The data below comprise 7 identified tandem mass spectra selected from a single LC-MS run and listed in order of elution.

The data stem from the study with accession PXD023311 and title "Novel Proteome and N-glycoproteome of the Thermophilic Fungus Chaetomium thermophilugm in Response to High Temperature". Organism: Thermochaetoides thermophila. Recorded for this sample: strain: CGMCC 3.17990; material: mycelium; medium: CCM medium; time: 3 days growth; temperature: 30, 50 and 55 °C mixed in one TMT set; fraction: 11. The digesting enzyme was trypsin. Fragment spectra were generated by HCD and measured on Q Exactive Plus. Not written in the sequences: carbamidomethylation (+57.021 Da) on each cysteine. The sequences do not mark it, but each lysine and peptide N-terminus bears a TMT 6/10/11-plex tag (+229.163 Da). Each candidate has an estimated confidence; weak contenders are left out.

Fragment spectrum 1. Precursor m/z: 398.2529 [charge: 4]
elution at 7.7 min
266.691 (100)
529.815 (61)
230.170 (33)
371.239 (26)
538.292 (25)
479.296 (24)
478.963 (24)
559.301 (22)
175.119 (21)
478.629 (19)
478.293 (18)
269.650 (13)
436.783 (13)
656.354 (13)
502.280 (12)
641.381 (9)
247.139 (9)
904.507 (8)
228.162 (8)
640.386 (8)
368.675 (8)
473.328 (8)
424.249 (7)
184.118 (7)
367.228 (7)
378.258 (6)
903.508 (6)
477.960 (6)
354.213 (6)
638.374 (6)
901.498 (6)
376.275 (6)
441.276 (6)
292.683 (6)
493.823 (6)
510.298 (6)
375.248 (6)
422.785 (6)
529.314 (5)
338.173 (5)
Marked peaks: y1 +R = 175.119, y2²⁺ +K = 266.691, y5²⁺ +EAD = 424.249, y6 +G = 904.507, b4²⁺ = 436.783, b6²⁺ +AD = 529.815, cleaved tag = 230.170
Leading candidate: VKGEADKR
Confidence: 0.99
Theoretical neutral mass: 1588.9869 Da; Precursor error: -2.8 ppm; Matched intensity: 41%; Neutral mass: 1588.982 Da
Apparently also in the isolation window: HGNPGMPVR (3+, m/z 398.55): y3 = 371.239, y4 = 502.280, b3 = 538.292, y5 = 559.301, y6 = 656.354

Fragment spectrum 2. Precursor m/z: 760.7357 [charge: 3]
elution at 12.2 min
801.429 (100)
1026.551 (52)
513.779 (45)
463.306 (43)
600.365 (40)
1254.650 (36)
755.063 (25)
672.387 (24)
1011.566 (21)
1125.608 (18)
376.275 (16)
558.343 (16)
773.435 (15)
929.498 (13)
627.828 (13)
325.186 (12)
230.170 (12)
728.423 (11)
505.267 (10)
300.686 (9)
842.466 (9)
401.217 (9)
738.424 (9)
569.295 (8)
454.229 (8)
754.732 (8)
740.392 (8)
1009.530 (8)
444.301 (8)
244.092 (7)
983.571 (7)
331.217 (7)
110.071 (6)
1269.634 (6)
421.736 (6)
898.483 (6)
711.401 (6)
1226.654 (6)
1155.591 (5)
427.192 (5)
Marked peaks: y1 +K = 376.275, y2 +S = 463.306, y3 +H = 600.365, y3²⁺ = 300.686, y4 +Q = 728.423, y5 +N = 842.466, y5²⁺ = 421.736, y6 +S = 929.498, y7 +P = 1026.551, y7²⁺ = 513.779, y8 +E = 1155.591, y9 +N = 1269.634, y11²⁺ +PL = 740.392, b1 +T = 331.217, b2 +L = 444.301, b3 +N = 558.343, b4 +N = 672.387, b5 +E = 801.429, b6 +P = 898.483, b7 +L = 1011.566, b8 +N = 1125.608, b9 +E = 1254.650, y4-NH3 = 711.401, y7-NH3 = 1009.530, y7-NH3²⁺ = 505.267, y8-H2O²⁺ = 569.295, a5 = 773.435, a7 = 983.571, a9 = 1226.654, precursor-H2O³⁺ = 754.732, precursor-NH3³⁺ = 755.063, NE internal = 244.092, PLN internal = 325.186, PSNQ internal = 427.192, NEPL internal = 454.229, Imm-H = 110.071, cleaved tag = 230.170
Leading candidate: TLNNEPLNEPSNQHSK
Confidence: 0.99
Theoretical neutral mass: 2279.1912 Da; Precursor error: -2.6 ppm; Matched intensity: 95%; Neutral mass: 2279.185 Da

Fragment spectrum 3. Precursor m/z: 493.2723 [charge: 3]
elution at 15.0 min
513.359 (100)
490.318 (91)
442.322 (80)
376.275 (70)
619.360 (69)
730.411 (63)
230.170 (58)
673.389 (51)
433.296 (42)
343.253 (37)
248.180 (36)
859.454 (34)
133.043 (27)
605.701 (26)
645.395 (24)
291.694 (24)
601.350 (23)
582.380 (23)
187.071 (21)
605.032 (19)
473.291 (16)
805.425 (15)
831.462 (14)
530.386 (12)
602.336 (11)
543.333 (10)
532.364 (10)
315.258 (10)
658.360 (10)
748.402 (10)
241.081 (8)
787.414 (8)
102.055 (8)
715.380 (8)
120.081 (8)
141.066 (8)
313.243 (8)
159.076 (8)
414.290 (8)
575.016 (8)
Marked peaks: y1 +K = 376.275, y2 +N = 490.318, y3 +E = 619.360, y4 +E = 748.402, y5 +G = 805.425, b1 +L = 343.253, b2 +V = 442.322, b3 +A = 513.359, b4 +C = 673.389, b5 +G = 730.411, b6 +E = 859.454, y2-NH3 = 473.291, y3-H2O = 601.350, y3-NH3 = 602.336, y5-H2O = 787.414, a1 = 315.258, a4 = 645.395, a6 = 831.462, GE-CO internal = 159.076, GE internal = 187.071, Imm-E = 102.055, Imm-C(cam) = 133.043, cleaved tag = 230.170
Leading candidate: LVACGEENK
Confidence: 0.99
Theoretical neutral mass: 1476.8012 Da; Precursor error: -4.1 ppm; Matched intensity: 76%; Neutral mass: 1476.795 Da

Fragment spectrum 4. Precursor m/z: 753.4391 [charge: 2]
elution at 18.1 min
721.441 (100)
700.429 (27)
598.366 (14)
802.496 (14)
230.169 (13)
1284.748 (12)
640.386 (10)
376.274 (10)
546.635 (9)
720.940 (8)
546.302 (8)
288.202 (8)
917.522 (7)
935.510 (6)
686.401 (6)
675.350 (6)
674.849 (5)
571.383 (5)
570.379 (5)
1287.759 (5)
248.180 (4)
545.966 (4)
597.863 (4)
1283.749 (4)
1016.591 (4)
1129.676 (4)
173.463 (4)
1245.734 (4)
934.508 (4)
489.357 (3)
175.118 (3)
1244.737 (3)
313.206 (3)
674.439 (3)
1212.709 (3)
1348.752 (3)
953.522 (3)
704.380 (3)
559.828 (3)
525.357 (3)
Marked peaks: y1 +K = 376.274, y2 +I = 489.357, y4 +GQ = 674.439, y6 +GA = 802.496, y7 +D = 917.522, y8 +V = 1016.591, y9 +L = 1129.676, b4 = 704.380, b3-CH4SO = 525.357, b4-CH4SO = 640.386, b8-CH4SO = 953.522, precursor-CH4SO²⁺ = 721.441, cleaved tag = 230.169
Leading candidate: M[Oxidation]LVDGAGQIK
Confidence: 0.90
Theoretical neutral mass: 1504.8689 Da; Precursor error: -3.5 ppm; Matched intensity: 51%; Neutral mass: 1504.864 Da

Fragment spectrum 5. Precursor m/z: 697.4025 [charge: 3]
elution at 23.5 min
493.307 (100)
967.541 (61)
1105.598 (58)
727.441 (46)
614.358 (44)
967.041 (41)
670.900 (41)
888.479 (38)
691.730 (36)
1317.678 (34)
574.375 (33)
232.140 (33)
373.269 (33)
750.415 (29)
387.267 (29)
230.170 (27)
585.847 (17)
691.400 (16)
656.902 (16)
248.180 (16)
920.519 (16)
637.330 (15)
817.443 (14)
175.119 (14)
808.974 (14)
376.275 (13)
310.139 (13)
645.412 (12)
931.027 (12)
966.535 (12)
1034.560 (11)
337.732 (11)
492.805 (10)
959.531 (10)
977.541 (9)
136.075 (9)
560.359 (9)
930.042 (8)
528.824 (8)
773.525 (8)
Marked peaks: y1 +R = 175.119, y2 +G = 232.140, y5 +YLE = 637.330, y6 +L = 750.415, y8 +GI = 920.519, y9 +N = 1034.560, y10 +A = 1105.598, y12 +PD = 1317.678, b2²⁺ +SK = 337.732, b3 +V = 773.525, b3²⁺ = 387.267, b5²⁺ +PD = 493.307, b6²⁺ +A = 528.824, b7²⁺ +N = 585.847, b8²⁺ +G = 614.358, b9²⁺ +I = 670.900, b10²⁺ +L = 727.441, b11²⁺ +Y = 808.974, b13²⁺ +LE = 930.042, precursor-H2O³⁺ = 691.400, precursor-NH3³⁺ = 691.730, Imm-Y = 136.075, cleaved tag = 230.170
Leading candidate: SKVPDANGILYLEGR
Confidence: 0.99
Theoretical neutral mass: 2089.1937 Da; Precursor error: -3.9 ppm; Matched intensity: 64%; Neutral mass: 2089.186 Da

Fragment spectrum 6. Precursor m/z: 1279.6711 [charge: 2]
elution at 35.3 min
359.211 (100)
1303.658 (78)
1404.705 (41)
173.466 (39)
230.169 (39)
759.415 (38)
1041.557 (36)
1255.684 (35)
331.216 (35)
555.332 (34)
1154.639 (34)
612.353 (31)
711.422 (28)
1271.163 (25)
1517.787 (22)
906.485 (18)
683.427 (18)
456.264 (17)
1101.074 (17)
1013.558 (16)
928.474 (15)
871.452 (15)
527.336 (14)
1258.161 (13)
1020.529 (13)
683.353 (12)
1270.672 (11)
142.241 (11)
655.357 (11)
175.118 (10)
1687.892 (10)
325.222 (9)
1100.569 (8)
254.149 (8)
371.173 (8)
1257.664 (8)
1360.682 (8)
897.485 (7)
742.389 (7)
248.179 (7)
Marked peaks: y1 +R = 175.118, y7 = 759.415, y8 +F = 906.485, y9 +N = 1020.529, y11 +PW = 1303.658, y12 +T = 1404.705, y13 +I = 1517.787, y15 +GL = 1687.892, y20²⁺ = 1100.569, b1 +E = 359.211, b2 +P = 456.264, b3 +V = 555.332, b4 +G = 612.353, b5 +V = 711.422, b6 +C = 871.452, b7 +G = 928.474, b8 +L = 1041.557, b9 +I = 1154.639, b10 +T = 1255.684, y7-NH3 = 742.389, a1 = 331.216, a3 = 527.336, a5 = 683.427, a8 = 1013.558, precursor-H2O²⁺ = 1270.672, precursor-NH3²⁺ = 1271.163, PVG internal = 254.149, PAAM internal = 371.173, cleaved tag = 230.169, y20²⁺ iso1 = 1101.074
Leading candidate: EPVGVCGLITPWNFPAAMITR
Confidence: 0.99
Theoretical neutral mass: 2557.3388 Da; Precursor error: -4.4 ppm; Matched intensity: 86%; Neutral mass: 2557.328 Da

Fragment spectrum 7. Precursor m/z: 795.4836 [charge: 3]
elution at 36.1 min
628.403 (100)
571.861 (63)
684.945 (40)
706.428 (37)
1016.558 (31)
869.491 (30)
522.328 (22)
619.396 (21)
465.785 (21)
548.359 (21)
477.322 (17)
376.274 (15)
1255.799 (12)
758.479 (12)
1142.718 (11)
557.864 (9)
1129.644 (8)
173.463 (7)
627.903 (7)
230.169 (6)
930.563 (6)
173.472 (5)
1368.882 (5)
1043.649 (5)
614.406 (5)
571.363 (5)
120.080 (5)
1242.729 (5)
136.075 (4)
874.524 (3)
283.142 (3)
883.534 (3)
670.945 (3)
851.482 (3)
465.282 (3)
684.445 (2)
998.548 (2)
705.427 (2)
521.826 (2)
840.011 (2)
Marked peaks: y1 +K = 376.274, y2 +T = 477.322, y3 +A = 548.359, y4 +A = 619.396, y5 +S = 706.428, y6 +Y = 869.491, y7 +F = 1016.558, y8 +I = 1129.644, y9 +L = 1242.729, b4 = 930.563, b4²⁺ = 465.785, b5 +L = 1043.649, b5²⁺ = 522.328, b6 +V = 1142.718, b6²⁺ = 571.861, b7 +L = 1255.799, b7²⁺ = 628.403, b8 +I = 1368.882, b8²⁺ = 684.945, b9²⁺ +F = 758.479, b10²⁺ +Y = 840.011, b11²⁺ +S = 883.534, y6-H2O = 851.482, y7-H2O = 998.548, b11-H2O²⁺ = 874.524, Imm-F = 120.080, Imm-Y = 136.075, cleaved tag = 230.169
Leading candidate: KVEDLVLIFYSAATK
Confidence: 0.99
Theoretical neutral mass: 2383.4335 Da; Precursor error: -1.9 ppm; Matched intensity: 91%; Neutral mass: 2383.429 Da